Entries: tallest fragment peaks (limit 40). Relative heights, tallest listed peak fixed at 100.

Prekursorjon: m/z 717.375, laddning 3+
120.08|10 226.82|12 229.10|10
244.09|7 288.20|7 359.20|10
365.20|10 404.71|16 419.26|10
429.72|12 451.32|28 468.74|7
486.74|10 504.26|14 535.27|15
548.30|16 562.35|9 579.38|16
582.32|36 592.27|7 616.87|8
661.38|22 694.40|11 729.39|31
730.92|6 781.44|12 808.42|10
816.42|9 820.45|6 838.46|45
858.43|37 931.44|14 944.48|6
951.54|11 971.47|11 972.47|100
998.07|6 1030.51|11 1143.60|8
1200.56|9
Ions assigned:
359.20 y(3)
729.39 y(6)
365.20 y(6)(2+)
816.42 y(7)
931.44 y(8)
1030.51 y(9)
1143.60 y(10)
548.30 b(3)
661.38 b(4)
808.42 b(5)
Call: [TMTpro]-GADLM[Oxidation]QALVDSELQPSR 99%
Residues the ladder does not order: G1-D3, Q6-A7, E12-Q14, P15-R17
Likely also present: [TMTpro]-NYFENPMIGSDQK[TMTpro] (3+), giving y(1) 451.32, y(2) 579.38, b(2) 582.32, y(3) 694.40, y(4) 781.44, y(5) 838.46, b(4) 858.43, y(6) 951.54, b(5) 972.47, b(7) 1200.56

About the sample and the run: Cleavage enzyme: trypsin. MS used: Orbitrap Fusion Lumos.